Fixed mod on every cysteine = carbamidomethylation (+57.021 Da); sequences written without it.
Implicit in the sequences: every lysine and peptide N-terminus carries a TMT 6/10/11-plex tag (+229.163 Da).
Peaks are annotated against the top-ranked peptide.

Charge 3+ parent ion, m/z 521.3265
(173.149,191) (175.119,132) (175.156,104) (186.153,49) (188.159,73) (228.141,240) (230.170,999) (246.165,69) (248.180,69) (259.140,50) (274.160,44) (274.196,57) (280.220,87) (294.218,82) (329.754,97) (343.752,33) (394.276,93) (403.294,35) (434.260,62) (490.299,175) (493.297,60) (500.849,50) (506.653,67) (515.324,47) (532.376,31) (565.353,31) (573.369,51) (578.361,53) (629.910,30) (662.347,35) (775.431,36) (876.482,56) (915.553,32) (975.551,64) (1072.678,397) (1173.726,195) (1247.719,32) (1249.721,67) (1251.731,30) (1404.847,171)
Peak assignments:
| m/z | ion |
|---|---|
| 175.119 | y1 |
| 490.299 | y4 |
| 662.347 | y6 |
| 775.431 | y7 |
| 876.482 | y8 |
| 975.551 | y9 |
| 294.218 | b1²⁺ |
| 343.752 | b2²⁺ |
| 394.276 | b3²⁺ |
| 1072.678 | b6 |
| 1173.726 | b7 |
| 259.140 | y2-NH3 |
| 578.361 | b7-H2O²⁺ |
| 515.324 | precursor-H2O³⁺ |
| 230.170 | intact tag |
Peptide call: KVTLGDTLTR (prob. 99%)
Modifications: only the fixed ones
Calculated mass: 1560.9605 Da
Error: -1.8 ppm
Share of listed intensity explained: 57%
Cleavages seen: 7 of 9
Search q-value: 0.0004
Protein match: Apoptotic chromatin condensation inducer in the nucleus (Acin1, Q9JIX8)
Protein positions: 969-978
Organism: Mus musculus
Precursor neutral mass: 1560.958 Da

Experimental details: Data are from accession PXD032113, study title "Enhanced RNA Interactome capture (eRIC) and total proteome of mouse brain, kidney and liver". Derived from Mus musculus. Organ cryosections UV-crosslinked (254 nm) or not, lysed, poly(A) RNPs captured on LNA2.T beads and RNase-eluted; SP3 digestion, TMT10plex labelling, high-pH fractionation; nano-LC C18 on Orbitrap Fusion Lumos, positive DDA. Experimental condition: strain: C57BL/6J; genotype: wild type. The protein sample was treated with trypsin for digestion. Spectra were acquired on Orbitrap Fusion Lumos.